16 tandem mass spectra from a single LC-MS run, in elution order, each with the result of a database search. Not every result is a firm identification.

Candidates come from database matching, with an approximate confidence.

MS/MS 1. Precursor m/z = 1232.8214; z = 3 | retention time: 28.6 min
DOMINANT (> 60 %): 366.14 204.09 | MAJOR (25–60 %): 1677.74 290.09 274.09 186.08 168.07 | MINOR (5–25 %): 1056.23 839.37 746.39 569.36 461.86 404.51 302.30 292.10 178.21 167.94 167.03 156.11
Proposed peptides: unknown

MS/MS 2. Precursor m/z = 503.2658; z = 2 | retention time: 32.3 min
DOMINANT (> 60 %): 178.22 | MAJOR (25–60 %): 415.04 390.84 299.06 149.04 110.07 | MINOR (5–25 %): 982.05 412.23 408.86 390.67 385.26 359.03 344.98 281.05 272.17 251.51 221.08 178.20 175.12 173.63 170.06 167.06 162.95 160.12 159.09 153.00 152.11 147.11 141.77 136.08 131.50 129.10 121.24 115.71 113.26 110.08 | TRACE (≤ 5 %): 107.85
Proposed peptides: not identified

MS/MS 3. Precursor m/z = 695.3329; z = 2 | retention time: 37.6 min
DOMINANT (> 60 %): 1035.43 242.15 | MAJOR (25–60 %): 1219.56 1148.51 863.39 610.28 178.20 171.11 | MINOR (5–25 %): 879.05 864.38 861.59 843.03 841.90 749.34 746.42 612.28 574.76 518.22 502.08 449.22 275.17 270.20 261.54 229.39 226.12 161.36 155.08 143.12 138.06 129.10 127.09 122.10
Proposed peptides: {"AVAHYEQQMGQK": 0.45}
Matched peaks: 275.17: y2, 1148.51: y9, 574.76: y9++, 1219.56: y10, 610.28: y10++, 171.11: b2, 242.15: b3, 129.10: y1-H2O, 143.12: a2

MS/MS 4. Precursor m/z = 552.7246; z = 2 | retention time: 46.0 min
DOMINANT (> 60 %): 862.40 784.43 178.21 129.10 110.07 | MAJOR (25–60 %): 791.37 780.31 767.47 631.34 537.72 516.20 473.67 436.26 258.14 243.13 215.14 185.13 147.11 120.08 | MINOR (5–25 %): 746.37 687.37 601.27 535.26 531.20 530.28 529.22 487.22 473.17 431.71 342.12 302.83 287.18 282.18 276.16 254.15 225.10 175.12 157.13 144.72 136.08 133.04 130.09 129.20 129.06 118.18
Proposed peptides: unknown

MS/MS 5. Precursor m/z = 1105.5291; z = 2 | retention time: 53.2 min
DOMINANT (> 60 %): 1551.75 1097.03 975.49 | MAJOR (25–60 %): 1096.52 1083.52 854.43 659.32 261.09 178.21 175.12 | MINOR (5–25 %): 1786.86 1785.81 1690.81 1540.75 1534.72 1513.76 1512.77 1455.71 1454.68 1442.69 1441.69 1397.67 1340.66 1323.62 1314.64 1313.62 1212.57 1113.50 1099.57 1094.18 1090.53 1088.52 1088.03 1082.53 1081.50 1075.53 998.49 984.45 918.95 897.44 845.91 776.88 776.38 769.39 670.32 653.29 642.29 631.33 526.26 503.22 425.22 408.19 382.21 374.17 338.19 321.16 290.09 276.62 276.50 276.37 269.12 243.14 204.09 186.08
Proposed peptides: {"MELERPGGNEVTQVGSTSYR": 0.99}
Matched intensity: 75%
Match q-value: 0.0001
Residues whose order the peaks leave open: M1-E2, G15-S16
Matched peaks: 175.12: y1, 338.19: y2, 425.22: y3, 526.26: y4, 670.32: y6, 769.39: y7, 897.44: y8, 998.49: y9, 1340.66: y12, 1397.67: y13, 1454.68: y14, 1551.75: y15, 776.38: y15++, 854.43: y16++, 918.95: y17++, 975.49: y18++, 261.09: b2, 374.17: b3, 503.22: b4, 659.32: b5, 984.45: b9, 1113.50: b10, 1212.57: b11, 1313.62: b12, 1441.69: b13, 1540.75: b14, 321.16: y2-NH3, 408.19: y3-NH3, 653.29: y6-NH3, 1323.62: y12-NH3, 1534.72: y15-NH3, 1690.81: y16-NH3, 845.91: y16-NH3++, 642.29: b5-NH3, 631.33: a5, 1096.52: prec-H2O++, 1097.03: prec-NH3++, 243.14: int(EL), 1442.69: b13 13C

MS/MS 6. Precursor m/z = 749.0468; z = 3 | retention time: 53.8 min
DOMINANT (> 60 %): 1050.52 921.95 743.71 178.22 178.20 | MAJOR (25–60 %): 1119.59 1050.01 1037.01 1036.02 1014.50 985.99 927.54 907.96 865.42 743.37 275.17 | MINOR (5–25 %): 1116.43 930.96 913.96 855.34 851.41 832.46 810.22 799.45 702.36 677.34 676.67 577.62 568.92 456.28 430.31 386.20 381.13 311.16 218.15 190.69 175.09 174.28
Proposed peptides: {"NRNVHSGSTFFRYYLQGAK": 0.90}
Matched intensity: 44%
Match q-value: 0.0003
Residues whose order the peaks leave open: N1-N3, V4-H5, S6-R12
Matched peaks: 218.15: y2, 275.17: y3, 930.96: y16++, 311.16: b5++, 702.36: b12++, 865.42: b14++, 921.95: b15++, 985.99: b16++, 1014.50: b17++, 1050.01: b18++, 386.20: y4-NH3, 743.37: prec-NH3+++, 743.71: prec-NH3+++ 13C, 1050.52: b18++ 13C

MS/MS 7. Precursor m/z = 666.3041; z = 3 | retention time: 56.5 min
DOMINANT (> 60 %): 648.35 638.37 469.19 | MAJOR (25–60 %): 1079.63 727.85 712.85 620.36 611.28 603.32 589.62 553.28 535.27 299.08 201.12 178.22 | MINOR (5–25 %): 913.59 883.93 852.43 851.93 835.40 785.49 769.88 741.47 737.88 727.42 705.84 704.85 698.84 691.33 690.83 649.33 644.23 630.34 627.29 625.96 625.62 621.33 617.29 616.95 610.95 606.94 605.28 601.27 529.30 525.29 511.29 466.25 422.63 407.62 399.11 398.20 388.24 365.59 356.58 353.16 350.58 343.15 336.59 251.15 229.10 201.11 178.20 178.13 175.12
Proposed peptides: no reliable match

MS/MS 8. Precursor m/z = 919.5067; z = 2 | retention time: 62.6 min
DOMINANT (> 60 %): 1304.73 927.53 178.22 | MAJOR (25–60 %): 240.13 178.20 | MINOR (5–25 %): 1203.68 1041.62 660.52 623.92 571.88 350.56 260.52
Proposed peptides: {"LYEKTYLPAVDEKLR": 0.60}
Matched peaks: 927.53: y8, 1203.68: y10, 1304.73: y11

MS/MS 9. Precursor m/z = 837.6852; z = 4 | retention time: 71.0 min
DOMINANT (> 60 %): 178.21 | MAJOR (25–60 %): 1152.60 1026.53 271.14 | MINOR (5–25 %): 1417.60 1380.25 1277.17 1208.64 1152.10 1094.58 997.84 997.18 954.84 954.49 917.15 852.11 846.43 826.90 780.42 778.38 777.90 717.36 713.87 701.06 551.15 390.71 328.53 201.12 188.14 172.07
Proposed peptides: {"NGVAQEPVHLDSPAIKHQFLLTGDTQGRYR": 0.90}
Matched intensity: 50%
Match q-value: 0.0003
Residues whose order the peaks leave open: N1-G2, A4-E6, P7-V8, S12-K16, F19-D24, T25-R30
Matched peaks: 780.42: y6, 390.71: y6++, 713.87: y12++, 777.90: y13++, 846.43: y14++, 1094.58: y19++, 1152.10: y20++, 1208.64: y21++, 1277.17: y22++, 917.15: y24+++, 1026.53: y27+++, 172.07: b2, 271.14: b3, 778.38: b8-NH3, 1152.60: y20++ 13C

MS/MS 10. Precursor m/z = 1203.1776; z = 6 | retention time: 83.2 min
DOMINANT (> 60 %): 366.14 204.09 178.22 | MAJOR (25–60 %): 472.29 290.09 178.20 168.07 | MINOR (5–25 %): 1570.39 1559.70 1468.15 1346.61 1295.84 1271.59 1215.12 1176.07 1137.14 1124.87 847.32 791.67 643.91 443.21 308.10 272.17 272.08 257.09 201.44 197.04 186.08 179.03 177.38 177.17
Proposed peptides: unidentified

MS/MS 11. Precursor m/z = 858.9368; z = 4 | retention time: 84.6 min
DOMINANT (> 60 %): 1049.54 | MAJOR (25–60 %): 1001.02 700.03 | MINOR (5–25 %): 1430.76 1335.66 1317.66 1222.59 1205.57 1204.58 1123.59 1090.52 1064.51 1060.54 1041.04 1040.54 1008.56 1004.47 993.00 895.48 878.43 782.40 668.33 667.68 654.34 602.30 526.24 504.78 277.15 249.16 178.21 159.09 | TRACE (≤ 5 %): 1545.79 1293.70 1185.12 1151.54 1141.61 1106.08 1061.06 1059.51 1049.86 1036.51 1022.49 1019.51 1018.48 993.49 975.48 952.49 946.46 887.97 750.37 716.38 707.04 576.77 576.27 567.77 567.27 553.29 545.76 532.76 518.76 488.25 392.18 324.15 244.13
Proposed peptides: no confident match

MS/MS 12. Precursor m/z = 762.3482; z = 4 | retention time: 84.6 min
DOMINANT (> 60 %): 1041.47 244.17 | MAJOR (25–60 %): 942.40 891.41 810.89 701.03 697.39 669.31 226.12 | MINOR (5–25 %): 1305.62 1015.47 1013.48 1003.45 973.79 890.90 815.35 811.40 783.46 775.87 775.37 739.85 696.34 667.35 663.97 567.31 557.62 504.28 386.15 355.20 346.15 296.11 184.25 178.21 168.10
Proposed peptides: {"KLFDYC[Carbamidomethyl]DVPQC[Carbamidomethyl]AASSFDC[Carbamidomethyl]GKPQVEPK": 0.90}
Matched intensity: 70%
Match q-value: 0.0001
Residues whose order the peaks leave open: K1-D4, C6-D7, P9-Q10, S15-K20, P21-E24, P25-K26
Matched peaks: 244.17: y2, 697.39: y6, 696.34: y12++, 739.85: y13++, 775.37: y14++, 810.89: y15++, 890.90: y16++, 1003.45: y18++, 669.31: y18+++, 504.28: b4, 667.35: b5, 942.40: b7, 1041.47: b8, 355.20: y3-H2O, 1013.48: a8, 226.12: int(PQ), 346.15: int(C[Carbamidomethyl]GK), 386.15: int(PQC[Carbamidomethyl]), 775.87: y14++ 13C

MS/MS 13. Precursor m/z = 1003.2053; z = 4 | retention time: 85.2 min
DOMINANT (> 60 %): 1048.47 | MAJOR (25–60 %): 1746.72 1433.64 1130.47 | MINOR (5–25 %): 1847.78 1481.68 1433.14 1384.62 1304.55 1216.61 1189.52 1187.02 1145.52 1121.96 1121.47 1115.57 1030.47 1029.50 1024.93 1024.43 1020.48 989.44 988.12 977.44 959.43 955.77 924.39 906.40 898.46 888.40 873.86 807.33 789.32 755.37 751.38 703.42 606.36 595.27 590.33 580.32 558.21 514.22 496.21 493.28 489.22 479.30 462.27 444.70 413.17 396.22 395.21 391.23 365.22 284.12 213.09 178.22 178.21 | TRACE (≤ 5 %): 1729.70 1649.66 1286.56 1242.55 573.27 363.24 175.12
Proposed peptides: {"KC[Carbamidomethyl]SGTEGSVAAPPPVAQLPDAETPSEEDC[Carbamidomethyl]MFGNGKGYR": 0.99}
Matched intensity: 88%
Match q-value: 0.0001
Residues whose order the peaks leave open: K1-S8, P14-V15, P19-D20, A21-E22, S25-E27, G32-N33, G34-K35, G36-Y37
Matched peaks: 175.12: y1, 395.21: y3, 580.32: y5, 751.38: y7, 898.46: y8, 1029.50: y9, 1189.52: y10, 595.27: y10++, 1304.55: y11, 1649.66: y14, 1746.72: y15, 873.86: y15++, 1847.78: y16, 924.39: y16++, 1024.43: y18++, 1130.47: y20++, 1187.02: y21++, 1286.56: y23++, 1384.62: y25++, 1433.14: y26++, 955.77: y26+++, 1481.68: y27++, 988.12: y27+++, 807.33: b8, 906.40: b9, 977.44: b10, 489.22: b10++, 1048.47: b11, 1145.52: b12, 573.27: b12++, 755.37: b16++, 1729.70: y15-NH3, 1121.47: y20-H2O++, 1121.96: y20-NH3++, 1242.55: y22-NH3++, 789.32: b8-H2O, 888.40: b9-H2O, 444.70: b9-H2O++, 959.43: b10-H2O, 1030.47: b11-H2O, 1020.48: a11, 213.09: int(PD), 284.12: int(PDA), 365.22: int(PPVA), 391.23: int(PPPV), 413.17: int(PDAE), 462.27: int(PPPVA), 493.28: int(PPVAQ), 514.22: int(PDAET), 590.33: int(PPPVAQ), 606.36: int(PPVAQL), 1024.93: y18++ 13C, 1433.64: y26++ 13C

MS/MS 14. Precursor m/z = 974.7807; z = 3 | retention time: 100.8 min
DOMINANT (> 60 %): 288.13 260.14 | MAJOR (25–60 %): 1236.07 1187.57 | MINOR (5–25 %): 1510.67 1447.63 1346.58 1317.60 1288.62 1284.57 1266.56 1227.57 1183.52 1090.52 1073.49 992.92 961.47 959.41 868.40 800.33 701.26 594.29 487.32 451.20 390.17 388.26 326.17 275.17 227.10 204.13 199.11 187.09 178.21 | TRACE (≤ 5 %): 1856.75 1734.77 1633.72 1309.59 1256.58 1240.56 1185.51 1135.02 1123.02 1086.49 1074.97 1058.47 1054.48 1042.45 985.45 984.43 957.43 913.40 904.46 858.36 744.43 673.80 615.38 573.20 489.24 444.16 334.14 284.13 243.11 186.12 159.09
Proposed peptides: no peptide assigned
Seems to contain ions of: TWYPEVPRC[Carbamidomethyl]EWETPEGC[Carbamidomethyl]EQVLAGK (3+, m/z 974.45): 204.13: y2, 275.17: y3, 288.13: b2, 388.26: y4, 451.20: b3, 487.32: y5, 615.38: y6, 744.43: y7, 904.46: y8, 961.47: y9, 1090.52: y10, 1187.57: y11, 1288.62: y12, 1633.72: b12, 1734.77: b13

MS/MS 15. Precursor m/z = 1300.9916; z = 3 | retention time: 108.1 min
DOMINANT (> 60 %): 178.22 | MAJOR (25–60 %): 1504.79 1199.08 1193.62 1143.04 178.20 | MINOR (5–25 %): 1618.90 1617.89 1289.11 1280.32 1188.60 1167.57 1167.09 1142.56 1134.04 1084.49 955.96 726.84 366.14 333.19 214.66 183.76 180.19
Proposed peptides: {"NM[Oxidation]ATRPYSIHAHGVQTESSTVIPTLPGETLTYVWK": 0.60}
Matched peaks: 333.19: y2, 1193.62: y10, 1504.79: y13, 1617.89: y14, 726.84: b13++, 1142.56: b21++, 1199.08: b22++, 1167.09: y21-NH3++, 1084.49: b20-NH3++, 1134.04: b21-NH3++, 1289.11: b24-H2O++, 1618.90: y14 13C

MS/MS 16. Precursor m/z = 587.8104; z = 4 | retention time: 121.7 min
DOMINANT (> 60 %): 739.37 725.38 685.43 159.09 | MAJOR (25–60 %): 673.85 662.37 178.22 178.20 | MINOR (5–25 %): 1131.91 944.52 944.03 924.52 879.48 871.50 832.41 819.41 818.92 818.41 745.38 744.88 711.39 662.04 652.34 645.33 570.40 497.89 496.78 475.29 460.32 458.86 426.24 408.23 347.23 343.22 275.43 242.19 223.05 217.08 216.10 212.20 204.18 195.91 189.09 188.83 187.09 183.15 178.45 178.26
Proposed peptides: {"GGMRRFIC[Carbamidomethyl]PLTGMWPINTLK": 0.90}
Matched intensity: 45%
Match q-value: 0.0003
Residues whose order the peaks leave open: G1-T11, P15-I16, N17-K20
Matched peaks: 475.29: y4, 685.43: y6, 343.22: y6++, 871.50: y7, 645.33: b11++, 673.85: b12++, 739.37: b13++, 832.41: b14++, 242.19: y2-H2O, 216.10: int(NT), 426.24: int(PINT), 159.09: W immonium

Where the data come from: Species: Macaca mulatta. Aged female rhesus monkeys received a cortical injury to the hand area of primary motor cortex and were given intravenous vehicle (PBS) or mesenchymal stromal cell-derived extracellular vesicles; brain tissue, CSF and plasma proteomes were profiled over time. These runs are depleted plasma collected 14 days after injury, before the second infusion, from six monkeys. Conditions of this sample: material: depleted plasma; health: cortical injury of primary motor cortex; time: 14 days after injury (before second infusion). For digestion, trypsin was used. Instrument and fragmentation method: Orbitrap Fusion Lumos, HCD.